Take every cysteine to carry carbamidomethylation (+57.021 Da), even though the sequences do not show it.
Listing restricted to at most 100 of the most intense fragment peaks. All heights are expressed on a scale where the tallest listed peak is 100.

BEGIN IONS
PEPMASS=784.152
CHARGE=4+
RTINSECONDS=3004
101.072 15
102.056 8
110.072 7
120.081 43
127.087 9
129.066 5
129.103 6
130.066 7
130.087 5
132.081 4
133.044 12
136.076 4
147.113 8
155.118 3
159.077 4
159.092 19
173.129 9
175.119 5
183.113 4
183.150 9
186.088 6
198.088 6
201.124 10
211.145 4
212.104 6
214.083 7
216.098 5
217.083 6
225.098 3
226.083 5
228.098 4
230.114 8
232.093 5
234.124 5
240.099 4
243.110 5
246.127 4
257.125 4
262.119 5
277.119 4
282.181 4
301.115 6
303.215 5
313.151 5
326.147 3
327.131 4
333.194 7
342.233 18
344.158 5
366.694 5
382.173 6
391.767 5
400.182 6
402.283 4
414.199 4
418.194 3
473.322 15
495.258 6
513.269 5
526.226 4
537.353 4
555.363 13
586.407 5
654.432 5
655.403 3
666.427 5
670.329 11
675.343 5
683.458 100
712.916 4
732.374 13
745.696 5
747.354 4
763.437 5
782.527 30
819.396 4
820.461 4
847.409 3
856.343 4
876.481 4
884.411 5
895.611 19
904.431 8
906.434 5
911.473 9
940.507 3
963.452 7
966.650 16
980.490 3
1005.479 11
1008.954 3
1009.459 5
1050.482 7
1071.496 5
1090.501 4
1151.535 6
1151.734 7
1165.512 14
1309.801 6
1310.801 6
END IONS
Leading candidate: LSSGSVSETQNFEQNTDGTGQAIVPIAVRK, 0.99
Mods: none
Theoretical neutral mass: 3132.5687 Da
Intensity explained: 62%
Cleavages seen: 17 of 29
From protein: C4a anaphylatoxin (LOC100059239, A0A9L0R7H5)
Species: Equus caballus
Measured neutral mass: 3132.579 Da
Order not shown by the fragments: L1-S2, S3-E8, T9-N11, F12-Q14, G18-T19, G20-Q21
Peak labels: 147.113 y1 | 303.215 y2 | 402.283 y3 | 473.322 y4 | 586.407 y5 | 683.458 y6 | 342.233 y6²⁺ | 782.527 y7 | 391.767 y7²⁺ | 895.611 y8 | 966.650 y9 | 1151.734 y11 | 1309.801 y13 | 655.403 y13²⁺ | 712.916 y14²⁺ | 763.437 y15²⁺ | 820.461 y16²⁺ | 201.124 b2 | 747.354 b8 | 1090.501 b11 | 129.103 y1-H2O | 130.087 y1-NH3 | 666.427 y6-NH3 | 940.507 y18-NH3²⁺ | 183.113 b2-H2O | 414.199 b5-H2O | 513.269 b6-H2O | 173.129 a2 | 159.077 internal-GT | 183.150 internal-PI-CO | 186.088 internal-GQ | 198.088 internal-NT-H2O | 211.145 internal-PI | 212.104 internal-TQ-H2O | 214.083 internal-SSG-H2O | 216.098 internal-NT | 217.083 internal-SE | 230.114 internal-TQ | 232.093 internal-SSG | 234.124 internal-NF-CO | 243.110 internal-QN | 257.125 internal-GQA | 262.119 internal-NF | 277.119 internal-FE | 282.181 internal-PIA | 326.147 internal-TQN-H2O | 344.158 internal-TQN | 537.353 internal-PIAVR | 101.072 Imm-Q | 102.056 Imm-E | 120.081 Imm-F | 1310.801 y13 13C

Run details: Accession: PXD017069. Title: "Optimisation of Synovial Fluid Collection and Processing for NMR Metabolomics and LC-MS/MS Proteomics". The biological material was derived from Equus caballus. Sample details: material: synovial fluid; digestion: Lys-C then trypsin. Protease used: trypsin. For these measurements the instrument was Q Exactive.